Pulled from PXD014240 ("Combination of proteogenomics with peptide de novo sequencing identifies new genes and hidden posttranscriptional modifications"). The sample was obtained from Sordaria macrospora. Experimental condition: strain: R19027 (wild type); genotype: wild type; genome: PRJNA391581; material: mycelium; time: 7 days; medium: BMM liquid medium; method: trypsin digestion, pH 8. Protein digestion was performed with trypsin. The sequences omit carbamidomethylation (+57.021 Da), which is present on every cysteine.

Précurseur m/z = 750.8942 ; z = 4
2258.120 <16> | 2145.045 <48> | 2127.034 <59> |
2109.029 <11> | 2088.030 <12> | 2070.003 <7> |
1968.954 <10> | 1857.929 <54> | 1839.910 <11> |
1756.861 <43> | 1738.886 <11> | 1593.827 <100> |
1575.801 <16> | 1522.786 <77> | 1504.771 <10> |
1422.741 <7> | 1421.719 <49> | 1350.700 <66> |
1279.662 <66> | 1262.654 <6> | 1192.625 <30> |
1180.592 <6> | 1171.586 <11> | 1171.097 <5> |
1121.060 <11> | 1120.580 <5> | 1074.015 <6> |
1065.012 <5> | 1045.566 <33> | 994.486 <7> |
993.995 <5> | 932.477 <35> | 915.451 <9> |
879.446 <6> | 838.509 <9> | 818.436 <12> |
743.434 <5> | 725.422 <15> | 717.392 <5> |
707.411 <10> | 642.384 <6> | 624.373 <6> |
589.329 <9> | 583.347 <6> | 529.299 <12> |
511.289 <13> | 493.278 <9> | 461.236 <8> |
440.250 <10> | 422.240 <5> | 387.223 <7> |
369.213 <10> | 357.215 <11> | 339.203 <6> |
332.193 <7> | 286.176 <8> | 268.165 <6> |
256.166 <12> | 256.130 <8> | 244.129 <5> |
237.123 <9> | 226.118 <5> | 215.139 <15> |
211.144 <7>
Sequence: AALTTALTLGTETYATAASFLNTQKENAK 99%
Modified residues: none
Elemental formula: C131H214N34O46
Calculated mass: 2999.5451 Da
Error: +0.8 ppm
Intensity explained: 90%
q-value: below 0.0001
Protein match: CAP20 protein (SMACR_08248, A0A8S8ZSI2)
Location: 154-182
Species: Sordaria macrospora
Residues whose order the peaks leave open: A1-L3, T5-A6, N27-K29
Marked peaks:
215.139 → LT internal
226.118 → ATA-18 internal
244.129 → ATA internal
256.166 → b3
268.165 → ALT-18 internal
286.176 → ALT internal
332.193 → y3
339.203 → b4-18
357.215 → b4
387.223 → ALTT internal
440.250 → b5-18
461.236 → y4
511.289 → b6-18
529.299 → b6
589.329 → y5
624.373 → b7-18
642.384 → b7
717.392 → y6
725.422 → b8-18
743.434 → b8
818.436 → y7
838.509 → b9-18
915.451 → y8-17
932.477 → y8
993.995 → y18^2
1045.566 → y9
1120.580 → y21-18^2
1121.060 → y21-17^2
1171.097 → y22-18^2
1171.586 → y22-17^2
1192.625 → y10
1262.654 → y11-17
1279.662 → y11
1350.700 → y12
1421.719 → y13
1504.771 → y14-18
1522.786 → y14
1575.801 → y15-18
1593.827 → y15
1738.886 → y16-18
1756.861 → y16
1839.910 → y17-18
1857.929 → y17
1968.954 → y18-18
2070.003 → y19-18
2088.030 → y19
2127.034 → y20-18
2145.045 → y20
2258.120 → y21